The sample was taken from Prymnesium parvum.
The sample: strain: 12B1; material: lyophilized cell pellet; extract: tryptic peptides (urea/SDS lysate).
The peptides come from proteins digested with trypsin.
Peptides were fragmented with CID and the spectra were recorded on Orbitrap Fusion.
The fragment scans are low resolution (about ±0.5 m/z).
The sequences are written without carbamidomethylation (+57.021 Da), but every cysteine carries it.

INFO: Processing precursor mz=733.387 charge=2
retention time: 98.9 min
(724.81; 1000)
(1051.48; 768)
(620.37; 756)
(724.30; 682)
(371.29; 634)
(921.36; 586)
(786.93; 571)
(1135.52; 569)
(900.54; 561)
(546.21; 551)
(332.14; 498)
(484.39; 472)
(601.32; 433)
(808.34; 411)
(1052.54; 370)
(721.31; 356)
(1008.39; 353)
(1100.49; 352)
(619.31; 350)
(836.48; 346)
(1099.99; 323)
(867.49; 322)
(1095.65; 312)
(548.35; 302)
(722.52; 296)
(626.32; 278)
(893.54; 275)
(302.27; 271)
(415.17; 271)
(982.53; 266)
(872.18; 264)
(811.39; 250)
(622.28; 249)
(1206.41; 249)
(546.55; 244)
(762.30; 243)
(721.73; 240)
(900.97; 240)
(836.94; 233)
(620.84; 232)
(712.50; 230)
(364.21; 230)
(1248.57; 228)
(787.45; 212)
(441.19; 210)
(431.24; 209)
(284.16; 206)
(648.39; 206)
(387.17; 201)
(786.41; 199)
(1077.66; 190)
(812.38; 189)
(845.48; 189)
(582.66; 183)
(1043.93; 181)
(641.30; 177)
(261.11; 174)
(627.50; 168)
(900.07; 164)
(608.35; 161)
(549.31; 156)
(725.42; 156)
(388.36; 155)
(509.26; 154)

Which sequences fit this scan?
TSIIGTMNM(+15.99)LGLAK
Certainty: almost certain, 98%

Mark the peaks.
b3-H2O 284.16, b3 302.27, a4 387.17, b4 415.17, y6 648.39, p-H2O++ 724.81, y7 762.30, y8 893.54, y10 1051.48, y10 isotope 1052.54, b11 1135.52, b12 1248.57

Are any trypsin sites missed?
Zero.